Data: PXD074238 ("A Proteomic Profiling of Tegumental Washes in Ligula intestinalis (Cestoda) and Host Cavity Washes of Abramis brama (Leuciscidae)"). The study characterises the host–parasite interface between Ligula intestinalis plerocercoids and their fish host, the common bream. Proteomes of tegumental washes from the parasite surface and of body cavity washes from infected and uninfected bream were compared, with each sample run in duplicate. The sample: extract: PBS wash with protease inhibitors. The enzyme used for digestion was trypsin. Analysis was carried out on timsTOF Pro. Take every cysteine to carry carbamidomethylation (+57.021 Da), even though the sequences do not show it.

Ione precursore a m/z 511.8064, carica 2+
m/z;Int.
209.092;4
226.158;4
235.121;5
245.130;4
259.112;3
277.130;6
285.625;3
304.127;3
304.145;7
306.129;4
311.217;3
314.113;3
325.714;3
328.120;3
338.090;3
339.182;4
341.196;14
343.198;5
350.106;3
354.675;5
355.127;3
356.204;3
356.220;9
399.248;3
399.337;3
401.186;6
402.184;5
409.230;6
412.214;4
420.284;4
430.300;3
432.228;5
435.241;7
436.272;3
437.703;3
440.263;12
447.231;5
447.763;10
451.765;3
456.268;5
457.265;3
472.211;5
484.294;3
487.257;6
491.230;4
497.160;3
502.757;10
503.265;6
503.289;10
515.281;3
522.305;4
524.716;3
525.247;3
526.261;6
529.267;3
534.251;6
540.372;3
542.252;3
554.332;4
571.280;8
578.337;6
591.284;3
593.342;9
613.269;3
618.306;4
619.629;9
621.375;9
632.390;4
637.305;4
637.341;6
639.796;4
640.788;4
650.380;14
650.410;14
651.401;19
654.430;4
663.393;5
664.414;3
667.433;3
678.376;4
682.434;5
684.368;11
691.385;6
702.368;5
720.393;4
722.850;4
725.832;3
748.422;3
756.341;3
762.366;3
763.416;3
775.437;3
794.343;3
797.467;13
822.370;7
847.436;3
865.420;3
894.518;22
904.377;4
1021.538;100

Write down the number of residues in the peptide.
Residues: 9.

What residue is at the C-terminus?
The residue is lysine (K).

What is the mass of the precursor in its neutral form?
1021.598 Da, i.e. (m/z − 1.00728) × 2.

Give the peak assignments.
341.196 (y(3)), 440.263 (y(4)), 650.410 (y(6)), 797.467 (y(7)), 894.518 (y(8)), 447.763 (y(8)²⁺), 226.158 (b(2)), 682.434 (b(6)), 664.414 (b(6)-H2O), 503.289 (prec-NH3²⁺)

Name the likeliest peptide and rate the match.
KPFPIVHGK
How sure: high, 95%

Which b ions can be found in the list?
b2 and b6.

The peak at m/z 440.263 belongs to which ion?
m/z 440.263, ion y(4), the last 4 residues (VHGK), charge 1+.

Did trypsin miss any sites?
Count: 0.

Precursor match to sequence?
Expected m/z 511.8109; deviation -8.8 ppm.